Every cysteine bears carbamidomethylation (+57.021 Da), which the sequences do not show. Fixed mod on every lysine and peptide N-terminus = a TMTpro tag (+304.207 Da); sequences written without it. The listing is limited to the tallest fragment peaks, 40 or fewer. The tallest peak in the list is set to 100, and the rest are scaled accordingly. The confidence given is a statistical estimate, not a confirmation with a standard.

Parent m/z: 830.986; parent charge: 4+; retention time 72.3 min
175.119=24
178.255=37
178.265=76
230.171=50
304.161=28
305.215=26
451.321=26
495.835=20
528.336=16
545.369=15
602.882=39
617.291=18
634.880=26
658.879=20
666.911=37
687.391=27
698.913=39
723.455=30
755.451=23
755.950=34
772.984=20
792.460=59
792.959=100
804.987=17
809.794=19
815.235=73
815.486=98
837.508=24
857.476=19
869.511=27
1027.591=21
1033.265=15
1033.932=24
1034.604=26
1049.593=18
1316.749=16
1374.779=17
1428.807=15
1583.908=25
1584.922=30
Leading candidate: KM[Oxidation]GLVDQLVEPLGPGIKSPEER
Certainty: 99%
Modifications: oxidation on M2 | Chemical formula: C129[13C]21H253N31[15N]6O43S | Bond coverage: 11 of 21 | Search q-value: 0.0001 | Measured neutral mass: 3319.915 Da
Fragment assignments:
175.119 → y1
304.161 → y2
305.215 → whole tag
617.291 → y5
634.880 → b6++
658.879 → y9++
687.391 → y10++
698.913 → b7++
755.451 → b8++
755.950 → b8++ M+1
792.460 → y12++
792.959 → y12++ M+1
804.987 → b9++
869.511 → b10++
1049.593 → y6
1316.749 → y9
1583.908 → y12
1584.922 → y12 M+1

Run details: Species: Mus musculus. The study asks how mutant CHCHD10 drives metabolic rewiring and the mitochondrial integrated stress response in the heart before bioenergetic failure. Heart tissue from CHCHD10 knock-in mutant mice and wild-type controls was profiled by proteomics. Sample conditions: material: heart. Enzyme used for proteolysis: trypsin. Instrument = Orbitrap Fusion Lumos; fragmentation = HCD.